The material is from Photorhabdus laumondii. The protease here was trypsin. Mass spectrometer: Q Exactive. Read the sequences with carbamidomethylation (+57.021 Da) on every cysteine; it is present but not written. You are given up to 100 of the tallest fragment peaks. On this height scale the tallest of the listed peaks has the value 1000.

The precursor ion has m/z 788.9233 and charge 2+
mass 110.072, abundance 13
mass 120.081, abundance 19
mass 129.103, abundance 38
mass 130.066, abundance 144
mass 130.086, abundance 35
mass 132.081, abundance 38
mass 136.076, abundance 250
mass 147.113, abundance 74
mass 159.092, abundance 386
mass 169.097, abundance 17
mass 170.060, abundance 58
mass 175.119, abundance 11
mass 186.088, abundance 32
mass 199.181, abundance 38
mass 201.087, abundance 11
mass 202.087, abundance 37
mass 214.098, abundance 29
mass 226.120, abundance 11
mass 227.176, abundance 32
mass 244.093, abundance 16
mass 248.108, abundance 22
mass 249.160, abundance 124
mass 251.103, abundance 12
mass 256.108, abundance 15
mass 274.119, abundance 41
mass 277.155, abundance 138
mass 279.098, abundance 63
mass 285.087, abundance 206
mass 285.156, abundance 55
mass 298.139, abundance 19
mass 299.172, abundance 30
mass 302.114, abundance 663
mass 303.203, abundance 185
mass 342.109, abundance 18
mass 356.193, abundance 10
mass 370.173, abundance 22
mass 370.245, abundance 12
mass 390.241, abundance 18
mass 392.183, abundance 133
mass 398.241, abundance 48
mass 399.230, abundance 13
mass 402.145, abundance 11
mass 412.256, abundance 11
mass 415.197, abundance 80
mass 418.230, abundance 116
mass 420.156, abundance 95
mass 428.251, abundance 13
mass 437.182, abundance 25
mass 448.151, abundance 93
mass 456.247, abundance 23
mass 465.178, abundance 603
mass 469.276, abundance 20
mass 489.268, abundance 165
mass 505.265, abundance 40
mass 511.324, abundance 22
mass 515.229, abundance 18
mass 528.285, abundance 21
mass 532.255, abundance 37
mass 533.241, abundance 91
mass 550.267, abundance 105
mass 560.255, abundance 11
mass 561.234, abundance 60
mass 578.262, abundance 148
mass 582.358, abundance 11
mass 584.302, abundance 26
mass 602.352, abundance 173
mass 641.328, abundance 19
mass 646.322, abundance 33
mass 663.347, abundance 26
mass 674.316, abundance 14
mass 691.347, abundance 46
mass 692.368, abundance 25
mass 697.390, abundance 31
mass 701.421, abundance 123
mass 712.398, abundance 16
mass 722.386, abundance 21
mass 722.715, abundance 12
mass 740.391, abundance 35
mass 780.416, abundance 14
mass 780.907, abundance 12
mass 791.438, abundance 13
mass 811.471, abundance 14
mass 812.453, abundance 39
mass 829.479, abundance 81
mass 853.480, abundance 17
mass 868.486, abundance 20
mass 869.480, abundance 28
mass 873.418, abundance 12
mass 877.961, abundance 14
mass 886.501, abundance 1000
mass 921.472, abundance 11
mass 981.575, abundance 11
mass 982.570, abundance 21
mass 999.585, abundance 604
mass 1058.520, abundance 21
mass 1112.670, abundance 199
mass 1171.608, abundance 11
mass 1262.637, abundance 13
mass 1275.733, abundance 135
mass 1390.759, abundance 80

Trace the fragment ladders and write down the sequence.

Precursor record: m/z 788.9233 | charge 2+ | neutral mass 1575.832 Da.

y ladder, read from the C-terminal end, beginning with water plus a proton (19.018):
y1 147.113: +128.095 = K
y? 303.203: +156.090 = perhaps R, or G + V (order unknown)
y? 418.230: +115.027 = D
y? 489.268: +71.038 = A
y? 602.352: +113.084 = L/I
y? 701.421: +99.069 = V
y? 829.479: +128.058 = Q
y? 886.501: +57.022 = G
y? 999.585: +113.084 = L/I
y? 1112.670: +113.085 = L/I
y? 1275.733: +163.063 = Y
y? 1390.759: +115.026 = D
Intact peptide (MH+) less the final y ion: 186.08 = W

b ladder as read from the N-terminus, with a proton (1.007) as the base:
b2 302.114: +301.107 = perhaps D + W (order unknown)
b3 465.178: +163.064 = Y
b4 578.262: +113.084 = L/I
b5 691.347: +113.085 = L/I

Partial sequence: WDYLLGQVLAD[gap 156.090]K. I and L are not distinguished.

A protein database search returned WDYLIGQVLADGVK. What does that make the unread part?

156.090 = GV (calculated 156.090)
The peptide's calculated mass is 1575.830 Da.

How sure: almost certain
Assigned peaks: 129.103 is y1-H2O; 130.086 is y1-NH3; 136.076 is immonium Y; 147.113 is y1; 159.092 is immonium W; 186.088 is int. GQ; 199.181 is int. LI-CO; 227.176 is int. LI; 244.093 is int. ADG; 249.160 is int. YL-CO; 251.103 is int. DY-CO; 274.119 is a2; 277.155 is int. YL; 279.098 is int. DY; 285.156 is int. GQV; 299.172 is int. IGQ; 302.114 is b2; 303.203 is y3; 390.241 is int. YLI; 392.183 is int. DYL; 398.241 is int. IGQV; 399.230 is int. VLAD; 412.256 is int. LIGQ; 418.230 is y4; 437.182 is a3; 465.178 is b3; 489.268 is y5; 505.265 is int. DYLI; 550.267 is a4; 560.255 is b4-H2O; 578.262 is b4; 602.352 is y6; 663.347 is a5; 691.347 is b5; 701.421 is y7; 780.416 is precursor-NH3²⁺; 780.907 is precursor-NH3²⁺ 13C; 811.471 is y8-H2O; 812.453 is y8-NH3; 829.479 is y8; 868.486 is y9-H2O; 869.480 is y9-NH3; 886.501 is y9; 981.575 is y10-H2O; 999.585 is y10; 1112.670 is y11; 1275.733 is y12; 1390.759 is y13